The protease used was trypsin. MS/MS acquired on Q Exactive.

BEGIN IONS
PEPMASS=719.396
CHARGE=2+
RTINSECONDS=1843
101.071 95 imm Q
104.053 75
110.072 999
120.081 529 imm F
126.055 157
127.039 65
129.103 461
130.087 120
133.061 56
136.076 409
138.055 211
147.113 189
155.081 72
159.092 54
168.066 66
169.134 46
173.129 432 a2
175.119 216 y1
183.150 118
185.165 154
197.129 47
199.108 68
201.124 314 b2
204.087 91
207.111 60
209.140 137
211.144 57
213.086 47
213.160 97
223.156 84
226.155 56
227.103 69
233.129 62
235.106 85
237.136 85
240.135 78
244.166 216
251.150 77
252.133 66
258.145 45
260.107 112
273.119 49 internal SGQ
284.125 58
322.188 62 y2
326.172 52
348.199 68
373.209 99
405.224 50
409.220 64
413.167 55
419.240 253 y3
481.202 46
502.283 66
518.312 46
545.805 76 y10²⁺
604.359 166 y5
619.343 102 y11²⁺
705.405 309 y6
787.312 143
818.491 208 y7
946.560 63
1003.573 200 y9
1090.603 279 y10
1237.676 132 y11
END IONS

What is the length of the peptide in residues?
13 residues long.

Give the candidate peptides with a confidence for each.
SLFSGQLTGKPFR (confident, 99%)

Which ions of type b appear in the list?
b2.

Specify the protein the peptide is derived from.
Uncharacterized protein (M514_22479, A0A085N773), residues 2758 to 2770; the same sequence is also encoded elsewhere (other genes: 1).

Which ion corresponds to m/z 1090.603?
The peak at m/z 1090.603 is assigned to y10, which represents the last 10 residues (SGQLTGKPFR), charge 1+.